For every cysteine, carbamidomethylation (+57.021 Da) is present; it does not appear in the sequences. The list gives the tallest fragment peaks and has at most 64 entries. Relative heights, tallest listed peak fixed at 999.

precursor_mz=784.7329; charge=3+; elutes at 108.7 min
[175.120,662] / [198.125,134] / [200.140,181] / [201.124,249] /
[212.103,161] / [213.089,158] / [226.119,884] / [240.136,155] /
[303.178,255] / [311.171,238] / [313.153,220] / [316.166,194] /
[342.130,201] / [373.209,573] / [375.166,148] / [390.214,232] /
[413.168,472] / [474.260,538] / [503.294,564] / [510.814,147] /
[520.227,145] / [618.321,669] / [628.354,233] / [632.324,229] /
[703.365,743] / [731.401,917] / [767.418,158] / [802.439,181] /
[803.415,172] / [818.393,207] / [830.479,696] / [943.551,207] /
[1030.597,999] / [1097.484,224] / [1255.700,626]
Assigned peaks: y1 at 175.120, int PQ-CO at 198.125, int SL at 201.124, int PGG at 212.103, int PD at 213.089, int PQ at 226.119, y3 at 303.178, int PGGV at 311.171, int PQS at 313.153, int PDE at 342.130, b3 at 375.166, y4 at 390.214, int PDEA at 413.168, y5 at 503.294, y6 at 618.321, y12 2+ at 628.354, y7 at 731.401, y8 at 830.479, y9 at 943.551, y10 at 1030.597, b11 at 1097.484, y12 at 1255.700
Plausible peptides:
  STWPDEAPGGVPQSLVLDISGAR 0.99
Elemental formula: C103H162N28O35 | Theoretical neutral mass: 2351.1757 Da | Mass error: +0.5 ppm | Protein's organism: Paracoccus denitrificans | Observed mass: 2351.177 Da

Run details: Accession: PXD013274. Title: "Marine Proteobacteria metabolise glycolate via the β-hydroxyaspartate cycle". The sample was sourced from Paracoccus denitrificans PD1222. The enzyme used for digestion was trypsin. The spectra were recorded on Q Exactive.